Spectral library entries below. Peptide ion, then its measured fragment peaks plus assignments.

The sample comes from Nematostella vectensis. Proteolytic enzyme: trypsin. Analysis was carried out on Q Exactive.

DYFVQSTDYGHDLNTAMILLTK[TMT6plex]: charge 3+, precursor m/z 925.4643
477.317|999 y2
590.400|662 y3
376.271|641 y1
279.094|532 b2
120.079|508 imm. F
703.482|467 y4
426.160|445 b3
251.099|404 a2
230.167|321 intact tag
136.074|169 imm. Y
816.564|128 y5
219.146|107 int. FV-CO
159.090|94
110.070|93 imm. H
525.227|91 b4
199.178|90 int. IL-CO
216.095|89 int. QS
104.052|85 imm. M
947.600|81 y6
247.141|69 int. FV
217.134|67 int. MI-CO
175.117|67
605.333|60
856.395|59
1003.397|59
572.390|56 y3-H2O
1086.434|56
176.157|52
381.140|52
228.131|51 int. VQ
101.070|50 imm. Q
245.128|50 int. MI
1849.897|48
375.198|47 int. FVQ
169.131|47
227.172|46 int. IL
311.134|44 int. YF
685.472|41 y4-H2O
1214.487|40
709.325|36
889.356|35
198.085|35 int. QS-H2O
476.315|35
140.045|35
459.305|33 y2-H2O
473.171|33 int. DYGH
776.271|30
1131.449|30
1197.463|29
232.137|29
283.140|28 int. YF-CO
1017.409|28
375.268|28
459.234|27
763.431|27
1313.535|27 b11
497.232|26 a4
433.290|26
305.108|26
203.082|25 int. AM
1018.637|25 y7
1175.482|25
1233.719|24 y9
916.365|24
Match confidence: 0.99

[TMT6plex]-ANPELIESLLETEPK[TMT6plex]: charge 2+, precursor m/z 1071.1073
473.327|999 y2
230.169|560 intact tag
415.249|410 b2
754.427|277 b5
301.206|239 b1
641.343|238 b4
867.511|178 b6
376.275|154 y1
703.415|138 y4
273.211|115 a1
996.552|112 b7
387.254|107 a2
832.457|100 y5
176.159|95
1439.794|85
1727.962|81
945.542|80 y6
1083.583|78 b8
613.349|72 a4
602.369|71 y3
110.071|67
2124.208|67
1274.696|62 y9
726.432|61 a5
1669.881|61
1196.671|58 b9
188.159|54
1651.881|54
340.186|52 int. PEL
584.358|50 y3-H2O
1145.655|50 y8
1178.660|50 b9-H2O
175.118|50
227.102|46 int. PE
1065.574|45 b8-H2O
316.198|43
1984.092|43
1438.793|40 b11
1309.752|40 b10
155.070|36
120.081|36
1501.870|35
1387.785|35 y10
212.102|34 int. NP
243.134|33 int. EL
140.047|31
377.717|29
318.233|28
512.304|27 b3
688.388|27
1058.630|27 y7
158.136|26
1726.970|26 y13
341.144|25 int. NPE
243.278|25
1967.080|24
814.450|24 y5-H2O
454.229|24 int. NPEL
1668.882|23 b13
1522.830|23
102.055|20 imm. E
453.270|19 int. PELI
343.253|19
1539.837|19 b12
Match confidence: 0.99

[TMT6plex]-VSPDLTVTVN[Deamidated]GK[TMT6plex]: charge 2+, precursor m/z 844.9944
230.169|999 intact tag
433.295|684 y2
329.237|369 b1
1532.845|261
301.242|241 a1
548.322|237 y3
628.347|207 b4
416.269|205 b2
376.274|199 y1
140.046|198
447.311|153
1625.891|136
1534.862|133
586.338|133
1671.969|126
272.170|122
1361.743|119
458.280|117
828.463|114
176.159|107
110.071|103
862.516|94
991.558|81
748.436|75 y5
1256.689|73 b10
173.149|73
175.118|69
699.421|67
1274.719|66
575.374|65
301.206|63
168.065|61
775.485|61
248.180|58
842.480|57 b6
1104.643|56
647.390|54 y4
307.104|54
915.493|50
1002.525|49
188.159|49
688.452|48
741.430|46 b5
1460.816|44
136.075|43
1232.701|42
1243.667|41
325.114|41
984.516|38
1042.591|38 b8
158.133|38
558.344|37
186.152|36
138.054|35
1531.847|34
345.195|33
620.320|33
941.546|33 b7
369.209|33
384.280|32
469.264|31
1115.609|31
266.077|30
164.046|29
Match confidence: 0.99

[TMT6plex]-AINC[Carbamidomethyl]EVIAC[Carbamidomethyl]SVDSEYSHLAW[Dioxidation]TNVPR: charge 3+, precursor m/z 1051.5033
916.472|999 b6
817.404|793 b5
110.071|755 imm. H
1029.556|521 b7
988.526|501 y8
875.433|485 y7
543.334|467
1100.592|330 b8
1125.575|267 y9
1573.731|259 y13-H2O
301.206|255 b1
133.043|250 imm. C(cam)
230.169|241 intact tag
1020.535|220
255.144|204 y2-NH3
528.332|204 b3
414.290|203 b2
1212.607|192 y10
688.363|186 b4
102.055|175 imm. E
726.395|158
136.075|152 imm. Y
225.097|149 int. SH
175.118|148 y1
804.397|123 y6
586.329|120 y5
888.477|106 a6
273.211|103 a1
251.149|102 int. HL
597.353|100
232.074|97 int. AC[Carbamidomethyl]
1591.744|94 y13
789.413|88 a5
223.154|86 int. HL-CO
1375.669|85 y11
199.071|83 int. SE-H2O
485.281|81 y4
462.163|81 int. C[Carbamidomethyl]SVD
371.238|78 y3
197.102|77 int. SH-CO
460.222|69
338.181|64 int. SHL
228.097|63
248.069|60 int. C[Carbamidomethyl]S
376.274|60
329.126|60
185.128|59 int. IA
988.036|58
187.107|58 int. SV
290.079|57 int. C[Carbamidomethyl]E
301.095|57 int. AC[Carbamidomethyl]S-H2O
386.295|56 a2
302.133|51 int. SVD
1020.034|48
1001.566|48 a7
660.366|48 a4
388.160|47 int. INC[Carbamidomethyl]
800.378|46 b5-NH3
319.106|46 int. AC[Carbamidomethyl]S
217.081|46 int. SE
210.086|44
404.121|43 int. NC[Carbamidomethyl]E
254.149|43
1260.622|43 b9
Match confidence: 0.90